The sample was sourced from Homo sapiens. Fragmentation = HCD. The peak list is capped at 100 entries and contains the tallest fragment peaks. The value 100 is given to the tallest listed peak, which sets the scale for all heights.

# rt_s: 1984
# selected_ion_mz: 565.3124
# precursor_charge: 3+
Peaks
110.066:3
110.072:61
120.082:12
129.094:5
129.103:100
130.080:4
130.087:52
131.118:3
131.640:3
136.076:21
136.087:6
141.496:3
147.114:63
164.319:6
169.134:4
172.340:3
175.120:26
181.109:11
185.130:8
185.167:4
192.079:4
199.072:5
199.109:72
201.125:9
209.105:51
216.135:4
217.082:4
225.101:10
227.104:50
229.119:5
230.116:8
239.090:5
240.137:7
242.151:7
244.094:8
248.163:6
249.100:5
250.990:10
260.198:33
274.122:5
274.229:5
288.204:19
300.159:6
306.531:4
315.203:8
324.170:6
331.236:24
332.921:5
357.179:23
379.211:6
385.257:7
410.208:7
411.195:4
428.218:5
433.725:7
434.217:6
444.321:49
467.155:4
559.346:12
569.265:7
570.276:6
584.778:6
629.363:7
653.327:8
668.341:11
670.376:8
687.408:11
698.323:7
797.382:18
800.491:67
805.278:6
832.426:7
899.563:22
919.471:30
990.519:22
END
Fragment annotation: 147.114 -> y1, 260.198 -> y2, 331.236 -> y3, 444.321 -> y4, 559.346 -> y5, 687.408 -> y6, 800.491 -> y7, 899.563 -> y8, 670.376 -> y12++, 227.104 -> b2, 129.103 -> y1-H2O, 130.087 -> y1-NH3, 199.109 -> a2, 185.130 -> internal-IA, 199.072 -> internal-SE-H2O, 201.125 -> internal-DI-CO, 216.135 -> internal-KS, 217.082 -> internal-SE, 225.101 -> internal-SH, 229.119 -> internal-DI, 242.151 -> internal-IQ, 244.094 -> internal-QD, 300.159 -> internal-DIA, 324.170 -> internal-SHV, 357.179 -> internal-IQD, 428.218 -> internal-QDIA, 110.072 -> imm(H)
Sequence: PEKSESHVIQDIALK (99%)
Modifications: none
Elemental formula: C74H124N20O25
Theoretical neutral mass: 1692.9046 Da
Mass error: +6.3 ppm
Measured neutral mass: 1692.915 Da